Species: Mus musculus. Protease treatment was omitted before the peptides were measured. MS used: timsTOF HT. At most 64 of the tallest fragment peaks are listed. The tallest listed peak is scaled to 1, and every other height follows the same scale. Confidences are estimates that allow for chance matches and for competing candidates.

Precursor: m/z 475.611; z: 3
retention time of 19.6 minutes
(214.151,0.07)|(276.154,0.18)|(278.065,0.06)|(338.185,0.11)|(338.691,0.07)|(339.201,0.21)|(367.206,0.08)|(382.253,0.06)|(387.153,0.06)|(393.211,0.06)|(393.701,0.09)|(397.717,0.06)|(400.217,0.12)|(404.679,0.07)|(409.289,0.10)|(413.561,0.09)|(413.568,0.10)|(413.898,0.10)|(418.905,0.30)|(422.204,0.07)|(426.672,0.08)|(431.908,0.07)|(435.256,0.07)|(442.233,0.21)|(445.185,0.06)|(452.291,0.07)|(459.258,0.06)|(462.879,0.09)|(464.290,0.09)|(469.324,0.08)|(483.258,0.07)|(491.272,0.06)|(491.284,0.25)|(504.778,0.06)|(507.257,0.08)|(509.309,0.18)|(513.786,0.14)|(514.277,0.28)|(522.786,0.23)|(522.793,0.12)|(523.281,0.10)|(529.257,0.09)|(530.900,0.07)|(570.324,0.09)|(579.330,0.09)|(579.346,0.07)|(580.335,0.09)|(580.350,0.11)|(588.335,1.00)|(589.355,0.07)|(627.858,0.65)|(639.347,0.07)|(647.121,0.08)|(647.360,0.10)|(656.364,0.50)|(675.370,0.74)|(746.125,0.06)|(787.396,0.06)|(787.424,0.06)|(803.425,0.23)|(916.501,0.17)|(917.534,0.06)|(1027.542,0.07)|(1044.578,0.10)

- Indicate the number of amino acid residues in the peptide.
  13 residues in total.

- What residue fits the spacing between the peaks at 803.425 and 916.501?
  The residue matching the gap of 113.076 is leucine or isoleucine (L/I), residue mass 113.084.

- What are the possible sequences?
  LGPIQLQSPSKEK (0.99)

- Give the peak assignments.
  276.154: y2 | 338.185: y6++ | 339.201: internal-PIQ | 393.211: y7-H2O++ | 393.701: y7-NH3++ | 400.217: internal-SPSK | 418.905: y11+++ | 491.284: y4 | 509.309: b5 | 513.786: y9-H2O++ | 514.277: y9-NH3++ | 522.786: y9++ | 570.324: y5-H2O | 579.330: y10++ | 588.335: y5 | 627.858: y11++ | 647.360: y12-H2O++ | 656.364: y12++ | 675.370: y6 | 803.425: y7 | 916.501: y8 | 1027.542: y9-NH3 | 1044.578: y9